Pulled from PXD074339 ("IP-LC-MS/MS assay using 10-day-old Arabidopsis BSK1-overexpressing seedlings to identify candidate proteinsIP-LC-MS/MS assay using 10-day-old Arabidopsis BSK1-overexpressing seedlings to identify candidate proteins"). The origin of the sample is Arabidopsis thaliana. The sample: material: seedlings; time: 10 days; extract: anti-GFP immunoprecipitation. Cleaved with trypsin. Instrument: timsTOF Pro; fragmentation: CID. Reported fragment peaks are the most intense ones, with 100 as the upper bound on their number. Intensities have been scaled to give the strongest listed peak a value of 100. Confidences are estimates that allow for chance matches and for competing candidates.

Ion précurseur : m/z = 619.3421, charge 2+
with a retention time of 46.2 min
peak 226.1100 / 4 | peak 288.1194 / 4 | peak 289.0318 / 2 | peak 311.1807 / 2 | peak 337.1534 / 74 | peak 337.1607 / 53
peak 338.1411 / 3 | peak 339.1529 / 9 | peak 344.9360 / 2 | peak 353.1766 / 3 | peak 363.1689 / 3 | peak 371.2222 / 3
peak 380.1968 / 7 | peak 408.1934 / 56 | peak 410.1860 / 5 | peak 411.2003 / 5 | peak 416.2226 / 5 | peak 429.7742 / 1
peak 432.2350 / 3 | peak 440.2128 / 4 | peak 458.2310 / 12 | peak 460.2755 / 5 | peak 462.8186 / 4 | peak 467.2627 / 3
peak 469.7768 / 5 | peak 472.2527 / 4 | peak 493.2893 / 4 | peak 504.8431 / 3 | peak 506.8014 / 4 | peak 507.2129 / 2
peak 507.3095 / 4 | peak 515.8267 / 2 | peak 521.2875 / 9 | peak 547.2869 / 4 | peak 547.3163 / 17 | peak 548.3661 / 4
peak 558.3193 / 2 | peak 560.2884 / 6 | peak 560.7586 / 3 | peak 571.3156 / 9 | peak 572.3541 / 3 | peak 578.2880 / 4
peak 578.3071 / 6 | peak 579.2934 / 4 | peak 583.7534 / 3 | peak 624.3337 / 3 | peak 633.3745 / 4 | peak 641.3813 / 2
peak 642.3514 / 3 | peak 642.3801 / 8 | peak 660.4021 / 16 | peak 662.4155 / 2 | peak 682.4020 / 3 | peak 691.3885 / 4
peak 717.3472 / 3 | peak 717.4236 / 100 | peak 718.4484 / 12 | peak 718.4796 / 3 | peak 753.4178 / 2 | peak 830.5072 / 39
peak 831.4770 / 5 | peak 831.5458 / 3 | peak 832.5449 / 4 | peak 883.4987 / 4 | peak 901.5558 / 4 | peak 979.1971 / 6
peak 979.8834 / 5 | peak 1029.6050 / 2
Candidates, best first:
- (-17.03)-QPQALGISAELK (secure, 99%)
Mods: cyclisation to pyroglutamate on the N-terminus
Molecular formula: C55H92N14O18
Calculated monoisotopic mass: 1236.6714 Da
Precursor mass error: -1.4 ppm
Explained intensity: 57%
Cleavages seen: 7 of 11
Taxon: Arabidopsis thaliana
Observed mass: 1236.670 Da
Marked peaks: y4 at 460.28 | y5 at 547.32 | y6 at 660.40 | y7 at 717.42 | y8 at 830.51 | y9 at 901.56 | y10 at 1029.61 | b3 at 337.15 | b4 at 408.19 | b6 at 578.31 | b7 at 691.39 | y6-H2O at 642.38 | y10-NH3++ at 506.80 | b6-H2O at 560.29 | a4 at 380.20